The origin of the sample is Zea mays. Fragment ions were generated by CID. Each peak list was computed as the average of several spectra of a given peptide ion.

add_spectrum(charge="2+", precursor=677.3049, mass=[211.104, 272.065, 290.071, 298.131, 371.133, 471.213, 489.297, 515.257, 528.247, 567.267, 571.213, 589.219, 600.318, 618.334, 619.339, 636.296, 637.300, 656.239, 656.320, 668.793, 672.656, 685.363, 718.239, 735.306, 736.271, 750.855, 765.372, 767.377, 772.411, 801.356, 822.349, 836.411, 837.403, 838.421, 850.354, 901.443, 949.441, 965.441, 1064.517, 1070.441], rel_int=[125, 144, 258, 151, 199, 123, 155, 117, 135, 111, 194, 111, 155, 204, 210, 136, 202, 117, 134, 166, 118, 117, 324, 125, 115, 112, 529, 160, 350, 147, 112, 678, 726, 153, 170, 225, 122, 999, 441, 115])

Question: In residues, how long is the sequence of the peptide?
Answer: A total of 11 residues.

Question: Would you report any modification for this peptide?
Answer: The answer is yes: carbamidomethylation on C2 and oxidation on M6.

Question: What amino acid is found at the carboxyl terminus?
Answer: The residue is lysine (K).

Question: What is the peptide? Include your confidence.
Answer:
- EC[+57.0215]VEAM[+15.9949]ETQLK [99%]

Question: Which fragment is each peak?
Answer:
489.297  y4
618.334  y5
765.372  y6
836.411  y7
965.441  y8
1064.517  y9
290.071  b2
589.219  b5
736.271  b6
600.318  y5-H2O
772.411  y7-CH4SO
901.443  y8-CH4SO
272.065  b2-H2O
371.133  b3-H2O
571.213  b5-H2O
718.239  b6-H2O
668.793  prec-NH3²⁺
837.403  y7 13C

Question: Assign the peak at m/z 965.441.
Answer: Peak at m/z 965.441, assigned y8: the last 8 residues (EAMETQLK), charge 1+.

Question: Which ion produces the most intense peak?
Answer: The identity of the m/z 965.441 peak is y8: the last 8 residues (EAMETQLK), charge 1+.

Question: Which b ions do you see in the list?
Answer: b2, b5 and b6.

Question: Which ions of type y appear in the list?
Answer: y4, y5, y6, y7, y8 and y9.